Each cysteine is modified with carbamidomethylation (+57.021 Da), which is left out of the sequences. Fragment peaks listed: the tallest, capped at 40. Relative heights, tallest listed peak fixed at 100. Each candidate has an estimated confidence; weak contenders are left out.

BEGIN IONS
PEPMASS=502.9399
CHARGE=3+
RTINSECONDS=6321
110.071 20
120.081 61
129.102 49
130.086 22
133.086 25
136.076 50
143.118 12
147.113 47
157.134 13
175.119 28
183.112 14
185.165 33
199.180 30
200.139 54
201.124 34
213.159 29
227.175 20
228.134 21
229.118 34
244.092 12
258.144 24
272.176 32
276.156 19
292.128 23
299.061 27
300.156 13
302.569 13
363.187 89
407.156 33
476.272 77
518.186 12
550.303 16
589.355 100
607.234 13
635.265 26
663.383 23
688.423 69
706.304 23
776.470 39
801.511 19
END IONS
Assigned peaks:
129.102,y1-H2O
130.086,y1-NH3
136.076,immonium Y
147.113,y1
185.165,internal-LV-CO
199.180,internal-LL-CO
201.124,a2
213.159,internal-LV
227.175,internal-LL
229.118,b2
244.092,internal-QD
258.144,y2-H2O
276.156,y2
292.128,internal-YQ
300.156,internal-DAL
363.187,y3
407.156,internal-YQD
476.272,y4
589.355,y5
635.265,b5
688.423,y6
706.304,b6
801.511,y7
Peptide candidates: {"VEYQDALVLLSEK": 0.99}
Mods: none
Molecular formula: C68H111N15O23
Calculated monoisotopic mass: 1505.7977 Da
Precursor mass error: +0.1 ppm
Share of listed intensity explained: 68%
From protein: Heat shock protein 60 (GEV33_008105, A0A8J6LIB0)
Residues: 6-18
Precursor neutral mass: 1505.798 Da

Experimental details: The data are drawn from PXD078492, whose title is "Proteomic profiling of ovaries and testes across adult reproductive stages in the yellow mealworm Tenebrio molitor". The sample was prepared from Tenebrio molitor. Recorded for this sample: material: ovary; time: 1 days post-eclosion. For digestion, trypsin was used. The instrument in this experiment was Q Exactive HF; ions were fragmented by HCD.